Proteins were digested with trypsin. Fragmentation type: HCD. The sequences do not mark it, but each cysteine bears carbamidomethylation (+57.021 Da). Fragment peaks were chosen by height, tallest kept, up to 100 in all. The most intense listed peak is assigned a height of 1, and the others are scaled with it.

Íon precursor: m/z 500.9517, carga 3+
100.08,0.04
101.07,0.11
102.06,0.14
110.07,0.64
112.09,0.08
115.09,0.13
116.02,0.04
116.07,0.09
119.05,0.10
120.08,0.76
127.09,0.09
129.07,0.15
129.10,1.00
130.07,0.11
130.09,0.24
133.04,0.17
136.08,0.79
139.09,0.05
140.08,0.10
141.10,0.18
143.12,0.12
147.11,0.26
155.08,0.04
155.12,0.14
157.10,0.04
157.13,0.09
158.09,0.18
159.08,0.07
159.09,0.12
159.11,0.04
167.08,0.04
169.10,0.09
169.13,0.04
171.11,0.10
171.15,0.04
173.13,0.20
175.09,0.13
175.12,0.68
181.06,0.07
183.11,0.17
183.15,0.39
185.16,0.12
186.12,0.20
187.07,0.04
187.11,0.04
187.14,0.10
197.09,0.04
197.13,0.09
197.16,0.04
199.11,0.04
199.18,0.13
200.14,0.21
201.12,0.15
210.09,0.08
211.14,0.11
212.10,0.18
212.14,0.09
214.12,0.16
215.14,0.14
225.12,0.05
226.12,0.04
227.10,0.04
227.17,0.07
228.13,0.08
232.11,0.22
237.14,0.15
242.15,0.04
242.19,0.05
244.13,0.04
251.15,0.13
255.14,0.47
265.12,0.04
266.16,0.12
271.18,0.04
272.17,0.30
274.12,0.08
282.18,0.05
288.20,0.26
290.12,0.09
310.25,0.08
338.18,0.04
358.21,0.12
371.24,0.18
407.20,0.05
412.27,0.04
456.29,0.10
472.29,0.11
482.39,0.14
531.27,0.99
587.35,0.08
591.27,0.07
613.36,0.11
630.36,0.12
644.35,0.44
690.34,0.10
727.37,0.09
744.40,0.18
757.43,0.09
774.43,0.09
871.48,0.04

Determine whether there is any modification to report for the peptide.
Negative.

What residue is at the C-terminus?
Residue: arginine (R).

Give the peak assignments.
112.09 (R-NH3 immonium) | 133.04 (C(cam) immonium) | 158.09 (y1-NH3+) | 175.12 (y1+) | 186.12 (y3++) | 242.19 (b2+) | 255.14 (y2-NH3+) | 272.17 (y2+) | 290.12 (int SMA) | 371.24 (y3+) | 531.27 (y4+) | 630.36 (b6+) | 644.35 (y5+) | 727.37 (b7-NH3+) | 744.40 (b7+) | 757.43 (y6+) | 871.48 (y7+)

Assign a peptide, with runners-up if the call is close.
KLSMAVNLLCVPR, probability 0.99

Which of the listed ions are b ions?
b2, b6 and b7.

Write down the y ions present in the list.
y1, y2, y3, y4, y5, y6 and y7.